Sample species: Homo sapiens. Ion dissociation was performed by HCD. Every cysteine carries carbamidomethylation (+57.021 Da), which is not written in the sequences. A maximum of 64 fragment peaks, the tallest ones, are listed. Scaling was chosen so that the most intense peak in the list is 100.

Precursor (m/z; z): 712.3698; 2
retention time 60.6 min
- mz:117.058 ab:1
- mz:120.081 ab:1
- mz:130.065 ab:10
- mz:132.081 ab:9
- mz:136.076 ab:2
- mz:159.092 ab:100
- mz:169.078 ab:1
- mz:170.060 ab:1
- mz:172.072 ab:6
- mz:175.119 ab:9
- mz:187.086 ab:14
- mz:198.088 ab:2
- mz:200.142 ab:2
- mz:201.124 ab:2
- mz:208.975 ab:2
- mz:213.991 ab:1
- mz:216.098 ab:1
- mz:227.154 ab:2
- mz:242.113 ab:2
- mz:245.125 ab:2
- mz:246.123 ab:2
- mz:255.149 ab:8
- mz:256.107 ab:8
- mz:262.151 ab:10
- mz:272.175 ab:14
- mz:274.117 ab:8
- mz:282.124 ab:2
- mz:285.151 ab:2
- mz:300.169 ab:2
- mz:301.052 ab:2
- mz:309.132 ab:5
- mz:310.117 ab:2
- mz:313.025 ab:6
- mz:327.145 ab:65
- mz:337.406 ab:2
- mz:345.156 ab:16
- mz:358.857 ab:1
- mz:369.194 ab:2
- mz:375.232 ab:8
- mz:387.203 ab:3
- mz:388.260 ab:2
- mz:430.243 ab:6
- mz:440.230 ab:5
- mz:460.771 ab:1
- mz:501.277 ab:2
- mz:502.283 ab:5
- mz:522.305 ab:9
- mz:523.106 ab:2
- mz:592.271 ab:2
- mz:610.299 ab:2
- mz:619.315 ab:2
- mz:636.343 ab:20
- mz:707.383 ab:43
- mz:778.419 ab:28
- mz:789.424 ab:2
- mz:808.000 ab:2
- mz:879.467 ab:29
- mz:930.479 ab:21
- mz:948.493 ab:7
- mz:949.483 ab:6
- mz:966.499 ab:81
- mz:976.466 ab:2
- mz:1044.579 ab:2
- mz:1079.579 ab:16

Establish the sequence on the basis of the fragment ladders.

At charge 2+, a precursor m/z of 712.3698 gives a neutral mass of 1422.725 Da.

From a start of water plus a proton (19.018), the y ions read from the C-terminal end:
y1 175.119: +156.101 = R
y2 262.151: +87.032 = S
y3 375.232: +113.081 = L/I
y4 522.305: +147.073 = F
y5 636.343: +114.038 = N
y6 707.383: +71.040 = A
y7 778.419: +71.036 = A
y8 879.467: +101.048 = T
y9 966.499: +87.032 = S
y10 1079.579: +113.080 = L/I
Subtracting the last y ion from MH+: 344.15 = residues left unassigned

Sequence with mass gaps: [344.15 Da]LSTAANFLSR. L stands for leucine or isoleucine, which have the same mass.

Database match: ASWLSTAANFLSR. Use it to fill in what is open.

ASW accounts for the 344.15 gap (calc. 344.148).
The whole peptide comes to 1422.726 Da, against 1422.725 measured.

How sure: 99%
Annotation:
| m/z | ion |
|---|---|
| 175.119 | y1 |
| 262.151 | y2 |
| 375.232 | y3 |
| 522.305 | y4 |
| 636.343 | y5 |
| 707.383 | y6 |
| 778.419 | y7 |
| 879.467 | y8 |
| 966.499 | y9 |
| 1079.579 | y10 |
| 345.156 | b3 |
| 245.125 | y2-NH3 |
| 619.315 | y5-NH3 |
| 948.493 | y9-H2O |
| 327.145 | b3-H2O |
| 201.124 | internal LS |
| 246.123 | internal SW-CO |
| 256.107 | internal SW-H2O |
| 272.175 | internal WL-CO |
| 274.117 | internal SW |
| 300.169 | internal WL |
| 369.194 | internal SWL-H2O |
| 387.203 | internal SWL |
| 120.081 | Imm-F |
| 159.092 | Imm-W |